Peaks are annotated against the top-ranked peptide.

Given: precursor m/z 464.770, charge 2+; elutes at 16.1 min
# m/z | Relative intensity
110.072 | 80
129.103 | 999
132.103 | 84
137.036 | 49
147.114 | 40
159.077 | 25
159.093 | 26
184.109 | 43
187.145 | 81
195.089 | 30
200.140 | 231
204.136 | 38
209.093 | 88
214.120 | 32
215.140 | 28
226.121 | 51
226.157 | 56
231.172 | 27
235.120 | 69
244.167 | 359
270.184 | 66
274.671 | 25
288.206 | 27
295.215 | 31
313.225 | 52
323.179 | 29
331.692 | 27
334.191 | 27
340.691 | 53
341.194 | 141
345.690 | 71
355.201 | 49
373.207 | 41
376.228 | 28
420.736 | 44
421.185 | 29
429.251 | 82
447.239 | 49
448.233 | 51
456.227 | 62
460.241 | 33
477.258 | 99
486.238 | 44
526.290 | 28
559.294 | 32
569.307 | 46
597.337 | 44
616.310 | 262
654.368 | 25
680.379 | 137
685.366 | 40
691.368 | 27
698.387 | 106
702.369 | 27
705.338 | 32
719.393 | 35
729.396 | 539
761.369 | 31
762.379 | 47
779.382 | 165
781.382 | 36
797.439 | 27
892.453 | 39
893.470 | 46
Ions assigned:
147.114,y_1
244.167,y_2
373.207,y_3
559.294,y_4
616.310,y_5
729.396,y_6
429.251,y_7^2
200.140,b_2
313.225,b_3
685.366,b_6
129.103,y_1-H2O
226.157,y_2-H2O
355.201,y_3-H2O
420.736,y_7-NH3^2
295.215,b_3-H2O
486.238,internal LGWE
159.093,immonium W
Rank 1: AKLGWEPK (prob. 99%)
PTMs: none
Chemical formula: C44H69N11O11
Share of listed intensity explained: 55%
Neutral mass: 927.525 Da
Residues the ladder does not order: none

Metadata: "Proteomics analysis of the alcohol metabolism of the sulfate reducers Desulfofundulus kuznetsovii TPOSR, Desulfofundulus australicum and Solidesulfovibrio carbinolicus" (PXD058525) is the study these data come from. Sample conditions: material: cells; genotype: wild type; treatment: electron donor: methanol; dose: 20 mM; medium: sulfate basal medium with cobalt and vitamin B12; time: mid-exponential phase. The peptides result from digestion with trypsin. Mass spectrometer: Orbitrap Exploris 480. Fragmentation method: HCD.